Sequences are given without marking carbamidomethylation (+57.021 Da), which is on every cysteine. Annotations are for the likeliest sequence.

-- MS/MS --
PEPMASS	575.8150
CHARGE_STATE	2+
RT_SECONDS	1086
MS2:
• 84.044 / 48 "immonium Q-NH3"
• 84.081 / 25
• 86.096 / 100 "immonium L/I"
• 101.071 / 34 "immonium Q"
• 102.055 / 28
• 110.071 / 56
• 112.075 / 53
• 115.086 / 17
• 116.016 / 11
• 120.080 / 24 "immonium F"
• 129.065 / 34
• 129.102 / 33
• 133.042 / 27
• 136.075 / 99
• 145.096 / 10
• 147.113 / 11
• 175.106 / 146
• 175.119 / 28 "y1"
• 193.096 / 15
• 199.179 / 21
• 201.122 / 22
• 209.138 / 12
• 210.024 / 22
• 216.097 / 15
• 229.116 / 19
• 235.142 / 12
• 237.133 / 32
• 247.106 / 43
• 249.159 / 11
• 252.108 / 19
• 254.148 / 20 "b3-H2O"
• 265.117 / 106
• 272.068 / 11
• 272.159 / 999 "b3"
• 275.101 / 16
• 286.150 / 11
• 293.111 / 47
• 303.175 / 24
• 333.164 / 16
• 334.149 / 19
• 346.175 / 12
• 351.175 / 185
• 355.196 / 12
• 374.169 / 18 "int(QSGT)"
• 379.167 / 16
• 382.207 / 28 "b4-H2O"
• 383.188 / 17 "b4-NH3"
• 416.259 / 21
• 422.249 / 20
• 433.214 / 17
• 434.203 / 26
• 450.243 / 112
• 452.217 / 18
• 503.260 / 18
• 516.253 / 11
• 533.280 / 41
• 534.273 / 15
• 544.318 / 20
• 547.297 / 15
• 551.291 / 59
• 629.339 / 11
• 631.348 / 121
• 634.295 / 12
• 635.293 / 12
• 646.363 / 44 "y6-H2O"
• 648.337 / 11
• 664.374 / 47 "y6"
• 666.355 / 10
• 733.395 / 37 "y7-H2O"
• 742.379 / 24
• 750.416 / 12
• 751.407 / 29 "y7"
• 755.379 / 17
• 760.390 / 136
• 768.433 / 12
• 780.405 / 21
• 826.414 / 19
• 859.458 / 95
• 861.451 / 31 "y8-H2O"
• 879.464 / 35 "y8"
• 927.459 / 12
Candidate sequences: {"AISQSGTALFR": 0.90}
PTMs: none
Monoisotopic mass: 1149.6142 Da
Share of listed intensity explained: 41%
Backbone bonds with an ion: 4 of 10
Source protein: Carboxylesterase 4A (CES4A, Q5XG92)
Residues: 243-253
Protein's organism: Homo sapiens
Measured neutral mass: 1149.615 Da
Further peaks fit a co-eluting peptide: EYVESQLQR [z=2] - b2 293.111, y2 303.175, y3 416.259, y4 544.318, y5 631.348, y6 760.390, y7 859.458

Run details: Origin (species): Homo sapiens. Sample details: material: urine; time: within 72 hours of birth; extract: MStern Blotting tryptic digest. The digest was prepared with trypsin. Spectra were recorded on Q Exactive using HCD fragmentation.